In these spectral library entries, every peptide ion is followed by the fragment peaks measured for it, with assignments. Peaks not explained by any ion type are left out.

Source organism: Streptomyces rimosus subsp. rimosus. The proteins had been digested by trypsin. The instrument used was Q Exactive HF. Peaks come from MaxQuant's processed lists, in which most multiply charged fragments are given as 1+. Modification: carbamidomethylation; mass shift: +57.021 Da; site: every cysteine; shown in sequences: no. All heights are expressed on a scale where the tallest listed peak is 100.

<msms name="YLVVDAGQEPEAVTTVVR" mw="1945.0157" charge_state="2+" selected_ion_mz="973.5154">
<mzs>136.076 171.149 175.119 186.088 199.145 213.160 244.093 249.160 257.125 274.188 277.155 286.139 314.172 372.152 376.224 474.304 475.294 575.353 590.322 674.422 745.459 971.554 1100.598 1211.628 1228.656 1268.657 1285.676 1356.714 1454.714 1471.741 1570.807 1669.878</mzs>
<intensities>12 4 12 3 3 3 4 26 3 5 69 3 6 3 30 3 4 13 4 6 10 100 36 5 15 5 63 39 16 58 32 7</intensities>
<label>"imm Y" "int(VV-CO)" "y1" "int(GQ)" "int(VV)" "int(LV)" "int(DAG)" "a2" "int(AGQ)" "y2" "b2" "int(VDA)" "int(VVD)" "int(DAGQ)" "b3" "y4" "b4" "y5" "b5" "y6" "y7" "y9" "y10" "y11-NH3" "y11" "y12-NH3" "y12" "y13" "b14-H2O" "y14" "y15" "y16"</label>
</msms>
Reliability: 99%

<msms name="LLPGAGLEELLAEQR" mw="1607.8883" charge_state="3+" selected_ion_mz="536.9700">
<mzs>158.092 175.119 199.181 227.176 303.179 432.222 503.257 616.343 729.429 858.464</mzs>
<intensities>18 83 62 31 54 30 100 82 23 19</intensities>
<label>"y1-NH3" "y1" "a2" "b2" "y2" "y3" "y4" "y5" "y6" "y7"</label>
</msms>
Reliability: 99%

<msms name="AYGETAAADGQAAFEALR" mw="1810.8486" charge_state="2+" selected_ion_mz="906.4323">
<mzs>136.076 173.092 175.119 186.088 187.070 207.113 235.106 244.130 270.109 288.118 292.129 350.135 359.240 393.177 421.173 488.285 504.208 575.245 593.256 635.352 646.281 664.294 706.390 777.429 962.505 1077.534 1148.572 1202.589 1219.609 1290.645 1391.692 1577.763</mzs>
<intensities>30 7 24 32 11 25 19 7 25 13 17 10 16 7 7 9 7 11 9 14 9 7 14 26 80 80 100 9 95 58 42 8</intensities>
<label>"imm Y" "int(TA)" "y1" "int(GQ)" "int(GE)" "a2" "b2" "int(TAA)" "int(GET-H2O)" "int(GET)" "b3" "int(YGE)" "y3" "a4" "b4" "y4" "b5-H2O" "b6-H2O" "b6" "y5" "b7-H2O" "b7" "y6" "y7" "y9" "y10" "y11" "y12-NH3" "y12" "y13" "y14" "y16"</label>
</msms>
Reliability: 99%

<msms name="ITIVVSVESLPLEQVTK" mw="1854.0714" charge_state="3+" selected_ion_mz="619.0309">
<mzs>129.103 147.113 187.144 197.129 215.140 248.162 310.213 314.207 328.224 340.187 407.738 427.295 468.247 475.293 526.363 567.317 595.384 604.333 706.390 717.415 814.469</mzs>
<intensities>7 6 12 8 21 5 22 5 6 7 25 15 24 6 5 14 14 17 12 13 100</intensities>
<label>"y1-H2O" "y1" "a2" "b2-H2O" "b2" "y2" "b3-H2O" "int(TIV)" "b3" "int(PLE)" "y7++" "b4" "int(PLEQ)" "y4" "b5" "int(PLEQV)" "b6-H2O" "y5" "y13-NH3++" "y6" "y7"</label>
</msms>
Reliability: 99%

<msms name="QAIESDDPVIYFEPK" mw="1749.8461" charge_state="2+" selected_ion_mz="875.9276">
<mzs>129.103 136.076 147.113 169.134 172.108 182.093 183.077 197.128 200.103 215.139 226.155 243.134 244.166 295.176 296.160 310.212 312.153 313.188 355.198 373.210 424.219 447.136 520.280 683.341 741.306 749.388 796.427 937.428 992.545 1050.511 1107.572 1222.601 1309.634 1420.660 1438.677 1489.689 1551.755</mzs>
<intensities>18 30 17 12 51 38 12 16 70 15 16 26 100 16 38 13 10 51 36 11 17 10 30 75 39 18 37 26 99 19 24 24 65 10 48 15 25</intensities>
<label>"y1-H2O" "imm Y" "y1" "int(PV-CO)" "a2" "b2-H2O" "b2-NH3" "int(PV)" "b2" "int(IE-CO)" "y2-H2O" "int(IE)" "y2" "b3-H2O" "b3-NH3" "int(PVI)" "int(DPV)" "b3" "y3-H2O" "y3" "b4-H2O" "int(ESDD)" "y4" "y5" "b7-H2O" "int(PVIYFE)" "y6" "b9-H2O" "y8" "b10-H2O" "y9" "y10" "y11" "y12-H2O" "y12" "b13-H2O" "y13"</label>
</msms>
Reliability: 99%

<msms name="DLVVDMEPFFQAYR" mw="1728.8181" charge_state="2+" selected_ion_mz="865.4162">
<mzs>120.081 136.076 171.149 175.119 199.144 201.124 215.103 217.134 219.080 229.119 245.129 247.075 261.091 314.171 328.187 338.183 346.143 376.118 392.196 409.220 427.256 475.185 520.256 537.279 542.285 591.292 684.348 754.360 911.445 928.469 1039.497 1057.511 1188.553 1285.565 1303.580 1384.636 1402.648 1501.722</mzs>
<intensities>3 2 5 9 3 42 3 2 2 69 4 3 3 8 36 5 2 4 2 6 3 4 4 6 4 3 4 2 5 100 4 25 30 3 54 2 45 4</intensities>
<label>"imm F" "imm Y" "int(VV-CO)" "y1" "int(VV)" "a2" "int(VD)" "int(PF-CO)" "int(DM-CO)" "b2" "int(PF)" "int(DM)" "int(ME)" "int(VVD)" "b3" "y2" "int(VDM)" "int(DME)" "y3-NH3" "y3" "b4" "int(VDME)" "y4-NH3" "y4" "b5" "int(PFFQA)" "y5" "int(PFFQAY)" "y7-NH3" "y7" "y8-H2O" "y8" "y9" "y10-H2O" "y10" "y11-H2O" "y11" "y12"</label>
</msms>
Reliability: 99%